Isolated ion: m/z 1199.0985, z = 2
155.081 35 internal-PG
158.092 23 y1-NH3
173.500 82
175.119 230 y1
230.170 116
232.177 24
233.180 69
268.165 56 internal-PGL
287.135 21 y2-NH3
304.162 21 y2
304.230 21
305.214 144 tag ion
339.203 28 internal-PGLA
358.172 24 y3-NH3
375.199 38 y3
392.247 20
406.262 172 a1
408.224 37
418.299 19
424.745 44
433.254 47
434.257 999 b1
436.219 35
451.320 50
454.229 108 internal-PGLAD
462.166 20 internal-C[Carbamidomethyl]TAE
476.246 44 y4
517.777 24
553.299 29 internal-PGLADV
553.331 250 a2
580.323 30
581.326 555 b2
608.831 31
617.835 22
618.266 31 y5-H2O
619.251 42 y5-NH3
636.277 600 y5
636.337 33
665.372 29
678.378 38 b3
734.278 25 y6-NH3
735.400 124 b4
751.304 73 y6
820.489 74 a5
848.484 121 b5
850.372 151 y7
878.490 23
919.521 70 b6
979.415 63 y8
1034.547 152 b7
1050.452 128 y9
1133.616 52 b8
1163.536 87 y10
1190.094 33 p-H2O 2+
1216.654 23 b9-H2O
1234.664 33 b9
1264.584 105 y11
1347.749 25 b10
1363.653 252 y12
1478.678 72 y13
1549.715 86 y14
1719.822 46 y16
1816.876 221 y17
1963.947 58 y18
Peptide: [TMTpro]-EFPGLADVTIAEVDC[Carbamidomethyl]TAER, 99%
Chemical formula: C97[13C]7H166N24[15N]2O36S
Calculated mass: 2396.1854 Da
Share of listed intensity explained: 88%
Bonds covered: 18 of 18
Measured neutral mass: 2396.182 Da
Stretches of unproven order: none

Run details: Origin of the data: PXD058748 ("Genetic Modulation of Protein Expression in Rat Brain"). The sample was taken from Rattus norvegicus. Recorded for this sample: material: whole brain. The protease used was trypsin. Mass spectrometer Orbitrap Fusion, fragmentation HCD.